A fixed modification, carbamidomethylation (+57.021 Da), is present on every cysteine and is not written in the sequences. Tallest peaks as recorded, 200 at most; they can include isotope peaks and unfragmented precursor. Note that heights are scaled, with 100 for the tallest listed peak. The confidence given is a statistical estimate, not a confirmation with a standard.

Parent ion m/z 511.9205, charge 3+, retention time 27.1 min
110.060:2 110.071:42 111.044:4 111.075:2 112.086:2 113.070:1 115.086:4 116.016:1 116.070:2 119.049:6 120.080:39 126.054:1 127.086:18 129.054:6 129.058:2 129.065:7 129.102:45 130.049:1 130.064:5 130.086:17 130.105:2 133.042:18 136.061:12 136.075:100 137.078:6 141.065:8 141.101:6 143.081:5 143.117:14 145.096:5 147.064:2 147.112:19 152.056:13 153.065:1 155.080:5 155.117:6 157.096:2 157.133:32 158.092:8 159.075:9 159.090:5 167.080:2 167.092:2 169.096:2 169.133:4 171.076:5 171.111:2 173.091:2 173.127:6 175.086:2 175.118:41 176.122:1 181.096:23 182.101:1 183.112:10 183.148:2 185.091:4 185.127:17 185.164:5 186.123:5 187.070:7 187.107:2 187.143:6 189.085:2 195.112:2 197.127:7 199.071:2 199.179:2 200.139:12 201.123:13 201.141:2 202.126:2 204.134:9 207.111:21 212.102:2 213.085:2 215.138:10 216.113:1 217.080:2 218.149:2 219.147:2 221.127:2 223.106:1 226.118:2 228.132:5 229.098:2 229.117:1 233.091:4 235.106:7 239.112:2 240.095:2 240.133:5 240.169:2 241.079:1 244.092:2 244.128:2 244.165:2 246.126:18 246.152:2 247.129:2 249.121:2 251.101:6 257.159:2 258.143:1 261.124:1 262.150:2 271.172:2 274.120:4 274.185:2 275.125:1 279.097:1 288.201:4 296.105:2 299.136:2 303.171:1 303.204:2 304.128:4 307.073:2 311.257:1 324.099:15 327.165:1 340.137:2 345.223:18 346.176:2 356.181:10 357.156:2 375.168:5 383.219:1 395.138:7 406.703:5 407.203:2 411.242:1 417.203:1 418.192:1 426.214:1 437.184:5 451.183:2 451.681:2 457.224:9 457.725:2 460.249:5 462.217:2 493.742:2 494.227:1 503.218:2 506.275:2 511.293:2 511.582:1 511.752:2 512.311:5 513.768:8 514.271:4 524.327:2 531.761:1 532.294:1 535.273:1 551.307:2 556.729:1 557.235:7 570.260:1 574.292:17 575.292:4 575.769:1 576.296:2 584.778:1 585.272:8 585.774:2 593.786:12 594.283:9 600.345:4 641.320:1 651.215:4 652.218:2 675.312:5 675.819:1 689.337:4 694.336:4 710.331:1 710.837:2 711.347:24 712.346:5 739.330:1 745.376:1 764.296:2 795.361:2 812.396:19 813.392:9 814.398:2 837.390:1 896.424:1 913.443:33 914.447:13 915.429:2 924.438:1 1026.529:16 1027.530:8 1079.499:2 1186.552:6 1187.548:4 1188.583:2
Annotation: [(110.071, "imm H"), (111.075, "imm H iso1"), (112.086, "imm R-NH3"), (133.042, "imm C(cam)"), (136.075, "imm Y"), (137.078, "imm Y iso1"), (143.117, "internal AV-CO"), (157.133, "a2"), (158.092, "y1-NH3"), (159.075, "internal DA-CO"), (171.111, "internal AV"), (175.118, "y1"), (176.122, "y1 iso1"), (185.127, "b2"), (187.070, "internal DA"), (187.143, "internal LT-CO"), (197.127, "internal LT-H2O"), (207.111, "internal AY-CO"), (215.138, "internal LT"), (235.106, "internal AY"), (239.112, "internal TH"), (246.126, "internal CL-CO"), (247.129, "internal CL-CO iso1"), (257.159, "y2-NH3"), (274.120, "internal CL"), (274.185, "y2"), (275.125, "internal CL iso1"), (296.105, "internal YC-CO"), (324.099, "internal YC"), (345.223, "y3"), (356.181, "y6++"), (357.156, "internal CLT-H2O"), (375.168, "internal CLT"), (395.138, "internal AYC"), (406.703, "y7++"), (407.203, "y7++ iso1"), (437.184, "internal YCL"), (457.224, "y8++"), (457.725, "y8++ iso1"), (460.249, "y4"), (513.768, "y9++"), (514.271, "y9++ iso1"), (574.292, "y5"), (575.292, "y5 iso1"), (576.296, "y5 iso2"), (584.778, "y10-H2O++"), (585.272, "y10-NH3++"), (585.774, "y10-NH3++ iso1"), (593.786, "y10++"), (594.283, "y10++ iso1"), (675.312, "y11++"), (675.819, "y11++ iso1"), (710.837, "y12++"), (711.347, "y6"), (712.346, "y6 iso1"), (795.361, "y7-NH3"), (812.396, "y7"), (813.392, "y7 iso1"), (814.398, "y7 iso2"), (896.424, "y8-NH3"), (913.443, "y8"), (914.447, "y8 iso1"), (1026.529, "y9"), (1027.530, "y9 iso1"), (1186.552, "y10"), (1187.548, "y10 iso1")]
Possible peptides:
  IAYCLTTHNDAVR, probability 99%
Modified residues: only the fixed ones
Precursor error: -0.6 ppm
Bond coverage: 12 of 12
Source protein: Regulatory proteasome non-atpase subunit 3 (RPN3, B7FPP8)
Species: Phaeodactylum tricornutum
Precursor neutral mass: 1532.740 Da

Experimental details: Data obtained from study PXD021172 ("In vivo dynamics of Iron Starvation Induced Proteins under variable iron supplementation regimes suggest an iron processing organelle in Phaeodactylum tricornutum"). Taxon: Phaeodactylum tricornutum. The sample: material: cells. The peptides result from digestion with trypsin. Data acquired on Q Exactive Plus.